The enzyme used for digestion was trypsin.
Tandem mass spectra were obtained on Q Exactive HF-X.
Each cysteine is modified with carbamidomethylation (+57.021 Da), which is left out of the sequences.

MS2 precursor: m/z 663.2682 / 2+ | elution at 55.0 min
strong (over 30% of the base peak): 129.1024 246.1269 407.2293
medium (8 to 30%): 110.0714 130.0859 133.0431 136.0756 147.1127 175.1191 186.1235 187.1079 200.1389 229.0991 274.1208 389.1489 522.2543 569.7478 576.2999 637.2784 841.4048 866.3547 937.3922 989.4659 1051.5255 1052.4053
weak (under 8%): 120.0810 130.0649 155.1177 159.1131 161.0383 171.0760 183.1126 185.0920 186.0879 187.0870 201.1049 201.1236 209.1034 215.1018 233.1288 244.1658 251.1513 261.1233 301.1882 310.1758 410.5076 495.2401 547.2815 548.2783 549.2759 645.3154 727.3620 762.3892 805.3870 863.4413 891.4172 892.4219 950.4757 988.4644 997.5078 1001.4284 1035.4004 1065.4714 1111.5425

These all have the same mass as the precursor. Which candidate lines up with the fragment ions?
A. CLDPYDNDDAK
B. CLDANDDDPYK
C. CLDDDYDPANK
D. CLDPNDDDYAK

The peptide is CLDANDDDPYK (B).

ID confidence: 99%
Peak labels: y1 = 147.11; y2 = 310.18; y3 = 407.23; y4 = 522.25; y5 = 637.28; y7 = 866.35; y8 = 937.39; y9 = 1052.41; b2 = 274.12; b3 = 389.15; y1-H2O = 129.10; y1-NH3 = 130.09; y9-NH3 = 1035.40; a1 = 133.04; a2 = 246.13; AN internal = 186.09; PY-CO internal = 233.13; PY internal = 261.12; Y immonium = 136.08